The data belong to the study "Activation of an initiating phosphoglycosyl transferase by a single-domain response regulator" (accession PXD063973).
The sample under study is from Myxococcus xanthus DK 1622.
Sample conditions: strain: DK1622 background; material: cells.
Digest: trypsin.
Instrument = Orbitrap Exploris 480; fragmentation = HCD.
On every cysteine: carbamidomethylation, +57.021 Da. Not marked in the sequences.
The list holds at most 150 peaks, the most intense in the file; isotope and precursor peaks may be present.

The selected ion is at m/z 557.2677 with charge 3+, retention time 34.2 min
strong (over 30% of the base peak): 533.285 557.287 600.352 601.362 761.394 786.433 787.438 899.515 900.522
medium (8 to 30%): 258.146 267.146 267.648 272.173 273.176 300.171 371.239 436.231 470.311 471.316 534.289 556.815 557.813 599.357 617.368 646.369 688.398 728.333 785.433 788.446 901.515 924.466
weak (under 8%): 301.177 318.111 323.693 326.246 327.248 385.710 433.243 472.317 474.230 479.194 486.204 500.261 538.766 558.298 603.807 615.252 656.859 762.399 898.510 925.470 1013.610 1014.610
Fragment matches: 436.231 -> y3 +FNR | 533.285 -> y4 +P | 267.146 -> y4++ | 646.369 -> y5 +L | 761.394 -> y6 +D | 924.466 -> y7 +Y | 258.146 -> b3 +SVA | 486.204 -> b5-H2O | 615.252 -> b6-H2O | 728.333 -> b7-H2O | 318.111 -> int(AMD) | 267.648 -> y4++ M+1 | 534.289 -> y4 M+1 | 762.399 -> y6 M+1 | 925.470 -> y7 M+1
Ranked matches:
* SVAMDELYDLPFNR - probable
Modifications: none; Elemental formula: C74H112N18O24S; Mass error: -0.3 ppm; Intensity explained: 31%; Cleavages seen: 6 of 13; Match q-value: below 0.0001; From protein: Radical SAM domain protein (MXAN_5510, Q1D120); Residues: 296-309
Further peaks fit a co-eluting peptide: VLLWEVVPR/2 at m/z 555.84, with 272.173 -> y2 | 326.246 -> b3 | 371.239 -> y3 | 470.311 -> y4 | 599.357 -> y5 | 785.433 -> y6